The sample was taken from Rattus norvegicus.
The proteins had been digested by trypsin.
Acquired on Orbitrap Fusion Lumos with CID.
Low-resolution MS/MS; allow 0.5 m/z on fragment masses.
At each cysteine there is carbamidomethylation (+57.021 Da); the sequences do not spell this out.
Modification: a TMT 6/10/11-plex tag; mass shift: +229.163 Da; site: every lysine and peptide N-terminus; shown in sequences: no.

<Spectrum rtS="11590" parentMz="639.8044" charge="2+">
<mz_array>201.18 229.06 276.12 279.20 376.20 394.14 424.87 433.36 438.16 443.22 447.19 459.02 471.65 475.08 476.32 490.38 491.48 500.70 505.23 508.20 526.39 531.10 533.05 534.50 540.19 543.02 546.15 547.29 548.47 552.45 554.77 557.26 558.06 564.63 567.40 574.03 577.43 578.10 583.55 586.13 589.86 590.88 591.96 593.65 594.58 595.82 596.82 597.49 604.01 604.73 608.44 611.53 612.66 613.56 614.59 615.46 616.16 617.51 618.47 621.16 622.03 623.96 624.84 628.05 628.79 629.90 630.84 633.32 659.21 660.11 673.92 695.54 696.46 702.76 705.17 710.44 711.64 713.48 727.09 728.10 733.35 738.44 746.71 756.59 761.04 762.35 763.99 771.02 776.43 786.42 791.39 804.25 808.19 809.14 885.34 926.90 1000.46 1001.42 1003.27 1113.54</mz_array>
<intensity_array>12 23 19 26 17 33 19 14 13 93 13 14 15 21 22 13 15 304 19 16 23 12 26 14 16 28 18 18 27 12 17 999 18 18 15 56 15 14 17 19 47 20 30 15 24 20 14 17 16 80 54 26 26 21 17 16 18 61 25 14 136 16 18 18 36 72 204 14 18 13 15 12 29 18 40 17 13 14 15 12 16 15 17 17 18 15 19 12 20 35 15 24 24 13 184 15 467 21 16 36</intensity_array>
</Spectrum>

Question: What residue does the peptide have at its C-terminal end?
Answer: Phenylalanine [F].

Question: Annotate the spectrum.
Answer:
279.20,y2 +LF
394.14,y3 +D
608.44,y5 +DV
786.42,b5
885.34,b6 +V
1000.46,b7 +D
1113.54,b8 +L
557.26,b3-NH3
630.84,p-H2O^2+
1001.42,b7 isotope

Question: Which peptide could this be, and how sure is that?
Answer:
1. DNDPDVDLF | 99%